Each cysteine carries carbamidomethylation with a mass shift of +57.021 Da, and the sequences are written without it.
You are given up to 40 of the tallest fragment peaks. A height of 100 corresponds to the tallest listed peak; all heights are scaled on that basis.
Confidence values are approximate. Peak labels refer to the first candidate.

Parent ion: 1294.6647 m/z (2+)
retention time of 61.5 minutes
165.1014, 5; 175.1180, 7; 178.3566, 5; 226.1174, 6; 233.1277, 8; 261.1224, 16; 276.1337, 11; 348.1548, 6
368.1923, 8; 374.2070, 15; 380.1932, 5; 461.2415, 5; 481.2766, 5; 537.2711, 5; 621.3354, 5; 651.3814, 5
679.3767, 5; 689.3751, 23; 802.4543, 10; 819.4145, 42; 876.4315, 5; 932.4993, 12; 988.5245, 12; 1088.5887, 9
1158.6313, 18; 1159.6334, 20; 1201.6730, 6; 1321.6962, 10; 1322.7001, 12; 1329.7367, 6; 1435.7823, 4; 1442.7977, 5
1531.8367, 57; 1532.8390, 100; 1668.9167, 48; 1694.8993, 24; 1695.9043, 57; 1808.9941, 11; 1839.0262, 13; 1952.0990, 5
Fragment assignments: 175.1180 (y1) | 276.1337 (b2) | 348.1548 (int SPY) | 374.2070 (int PYI) | 461.2415 (int SPYI) | 537.2711 (int PYIY) | 689.3751 (y6) | 802.4543 (y7) | 876.4315 (b8-H2O) | 988.5245 (y9) | 1158.6313 (y11) | 1159.6334 (y11 isotope) | 1321.6962 (y12) | 1322.7001 (y12 isotope) | 1531.8367 (y14) | 1532.8390 (y14 isotope) | 1694.8993 (y15)
Suggested sequence: FQGTSPYIYPLYGLGELPQAFAR (0.90)
Mods: none; Theoretical neutral mass: 2587.3111 Da; Precursor error: +1.4 ppm; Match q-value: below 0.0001; Protein: Guanosine nucleotide diphosphate dissociation inhibitor 2 (GDI2, O24653); Position in protein: 218-240

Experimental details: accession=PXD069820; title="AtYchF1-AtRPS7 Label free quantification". Sampled organism(s): Arabidopsis thaliana. Conditions of this sample: material: whole seedlings; time: 11 days old. Proteins were subjected to digestion with trypsin. Mass spectrometer Orbitrap Fusion Lumos, fragmentation HCD.